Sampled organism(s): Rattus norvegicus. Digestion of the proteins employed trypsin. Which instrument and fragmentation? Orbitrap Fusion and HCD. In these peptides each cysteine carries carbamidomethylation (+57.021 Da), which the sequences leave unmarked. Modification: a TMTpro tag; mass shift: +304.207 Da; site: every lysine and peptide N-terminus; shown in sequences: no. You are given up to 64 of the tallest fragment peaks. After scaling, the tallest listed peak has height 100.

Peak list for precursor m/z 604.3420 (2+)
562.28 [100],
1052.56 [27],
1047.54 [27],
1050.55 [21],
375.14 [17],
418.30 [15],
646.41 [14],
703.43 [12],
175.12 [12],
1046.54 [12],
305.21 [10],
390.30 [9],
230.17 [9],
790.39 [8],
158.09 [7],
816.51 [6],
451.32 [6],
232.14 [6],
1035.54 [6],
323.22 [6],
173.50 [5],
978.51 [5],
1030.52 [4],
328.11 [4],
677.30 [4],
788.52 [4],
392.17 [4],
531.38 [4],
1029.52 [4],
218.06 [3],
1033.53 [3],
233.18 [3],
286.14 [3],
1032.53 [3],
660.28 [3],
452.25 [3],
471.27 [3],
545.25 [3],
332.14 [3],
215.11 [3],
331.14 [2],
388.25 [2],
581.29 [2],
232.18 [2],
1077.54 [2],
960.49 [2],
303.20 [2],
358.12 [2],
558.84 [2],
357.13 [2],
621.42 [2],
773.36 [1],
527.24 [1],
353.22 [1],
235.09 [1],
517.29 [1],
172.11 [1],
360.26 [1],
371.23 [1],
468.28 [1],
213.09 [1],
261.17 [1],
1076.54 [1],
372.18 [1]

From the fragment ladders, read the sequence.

At charge 2+, a precursor m/z of 604.3420 gives a neutral mass of 1206.669 Da.

y series | from C-terminus | start H2O + H+ (19.018):
y1 175.12: +156.10 = R
y2 232.14: +57.02 = G
y3 392.17: +160.03 = C(+57.02)
y5 562.28: +170.11 = a gap consistent with A + V, or G + L/I
y6 677.30: +115.02 = D
y7 790.39: +113.09 = L/I
Subtracting the last y ion from MH+: 417.29 = L/I with the terminal +304.21

b ladder, read from the N-terminal end, beginning with a proton (1.007):
b1 418.30: +417.29 = L/I with the terminal +304.21
b2 531.38: +113.08 = L/I
b3 646.41: +115.03 = D
b4 703.43: +57.02 = G
b5 816.51: +113.08 = L/I
Spacing between the final b ion and MH+ minus water: 373.16 = residues not identified by this step

The spectrum is assigned to IIDGICGR, calculated mass 1206.672 Da. The ladders do not distinguish L from I.

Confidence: confident, 99%
Annotation:
175.12: y1
232.14: y2
392.17: y3
562.28: y5
677.30: y6
790.39: y7
418.30: b1
531.38: b2
646.41: b3
703.43: b4
816.51: b5
158.09: y1-NH3
215.11: y2-NH3
375.14: y3-NH3
545.25: y5-NH3
660.28: y6-NH3
773.36: y7-NH3
390.30: a1
788.52: a5
218.06: CG internal
286.14: IDG internal
331.14: GIC internal
305.21: cleaved tag